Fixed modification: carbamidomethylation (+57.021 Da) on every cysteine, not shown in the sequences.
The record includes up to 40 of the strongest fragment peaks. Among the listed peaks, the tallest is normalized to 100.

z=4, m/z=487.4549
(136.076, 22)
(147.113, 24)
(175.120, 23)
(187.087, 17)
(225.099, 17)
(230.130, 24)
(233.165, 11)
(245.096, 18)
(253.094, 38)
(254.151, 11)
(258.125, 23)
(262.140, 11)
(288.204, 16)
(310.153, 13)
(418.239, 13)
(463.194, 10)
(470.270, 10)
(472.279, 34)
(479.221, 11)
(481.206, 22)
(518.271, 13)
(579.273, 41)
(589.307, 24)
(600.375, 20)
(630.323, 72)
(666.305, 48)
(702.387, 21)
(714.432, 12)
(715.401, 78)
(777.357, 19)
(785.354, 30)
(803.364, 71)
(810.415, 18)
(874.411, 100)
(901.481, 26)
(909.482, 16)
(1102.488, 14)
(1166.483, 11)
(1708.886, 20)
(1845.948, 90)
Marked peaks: 147.113 [y1+], 1166.483 [y10+], 253.094 [b2+], 481.206 [b4+], 463.194 [b4-H2O+], 225.099 [a2+], 136.076 [imm. Y]
Suggested sequence: DHLDYHGDM(+15.99)EHYEAAK
Estimated confidence: 0.90
Close rivals: n/a
Mods: oxidation on M9
Formula: C83H115N23O30S
Backbone bonds with an ion: 4 of 15
Measured neutral mass: 1945.790 Da
Stretches of unproven order: D1-H2, L3-D4, Y5-H6, G7-A15

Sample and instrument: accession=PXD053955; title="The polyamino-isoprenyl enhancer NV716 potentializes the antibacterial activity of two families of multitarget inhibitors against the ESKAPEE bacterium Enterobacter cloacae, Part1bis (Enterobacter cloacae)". Organism of origin: Enterobacter cloacae. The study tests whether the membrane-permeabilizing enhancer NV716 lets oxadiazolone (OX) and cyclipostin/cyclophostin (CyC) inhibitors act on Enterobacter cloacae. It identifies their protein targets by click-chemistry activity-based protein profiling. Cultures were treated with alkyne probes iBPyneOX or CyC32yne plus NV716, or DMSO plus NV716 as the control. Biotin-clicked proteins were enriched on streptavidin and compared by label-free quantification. Experimental condition: strain: ATCC 23355; material: cell lysate; extract: streptavidin enrichment of click-labelled proteins. enzyme=trypsin. Note that the instrument was Q Exactive Plus. The peak lists were processed by MaxQuant, which moves fragments of known charge to their 1+ m/z.